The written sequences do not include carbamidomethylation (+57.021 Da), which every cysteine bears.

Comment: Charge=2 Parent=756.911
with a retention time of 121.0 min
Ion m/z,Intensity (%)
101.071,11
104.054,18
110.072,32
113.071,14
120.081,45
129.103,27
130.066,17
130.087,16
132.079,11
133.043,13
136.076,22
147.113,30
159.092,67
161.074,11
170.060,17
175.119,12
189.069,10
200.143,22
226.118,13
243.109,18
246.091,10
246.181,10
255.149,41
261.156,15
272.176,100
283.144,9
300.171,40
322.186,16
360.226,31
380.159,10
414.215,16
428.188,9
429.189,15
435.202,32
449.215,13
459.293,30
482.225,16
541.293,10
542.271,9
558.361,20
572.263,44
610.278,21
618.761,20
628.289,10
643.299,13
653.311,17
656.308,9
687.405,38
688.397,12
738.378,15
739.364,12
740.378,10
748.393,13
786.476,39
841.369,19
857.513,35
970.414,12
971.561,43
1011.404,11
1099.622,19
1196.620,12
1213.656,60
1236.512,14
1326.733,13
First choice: WLNQNAVEVVNVK, probability 99%
PTMs: none
Calculated monoisotopic mass: 1511.8096 Da
Intensity explained: 52%
Measured neutral mass: 1511.807 Da
Residues the ladder does not order: none
Annotation: 147.113 is y1 +K, 246.181 is y2 +V, 360.226 is y3 +N, 459.293 is y4 +V, 558.361 is y5 +V, 687.405 is y6 +E, 786.476 is y7 +V, 857.513 is y8 +A, 971.561 is y9 +N, 1099.622 is y10 +Q, 1213.656 is y11 +N, 1326.733 is y12 +L, 300.171 is b2 +WL, 414.215 is b3 +N, 542.271 is b4 +Q, 656.308 is b5 +N, 129.103 is y1-H2O, 130.087 is y1-NH3, 1196.620 is y11-NH3, 272.176 is a2, 748.393 is prec-NH3++, 243.109 is NQ internal, 428.188 is NQNA internal, 101.071 is imm(Q), 159.092 is imm(W)

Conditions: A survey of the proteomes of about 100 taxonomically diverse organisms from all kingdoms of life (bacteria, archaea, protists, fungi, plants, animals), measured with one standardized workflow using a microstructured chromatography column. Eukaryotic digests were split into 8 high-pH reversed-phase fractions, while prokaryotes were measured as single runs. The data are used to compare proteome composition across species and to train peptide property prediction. Recorded for this sample: organism: Gallus gallus; fraction: high-pH fraction 7. Proteolysis: trypsin. These are HCD spectra acquired on Q Exactive.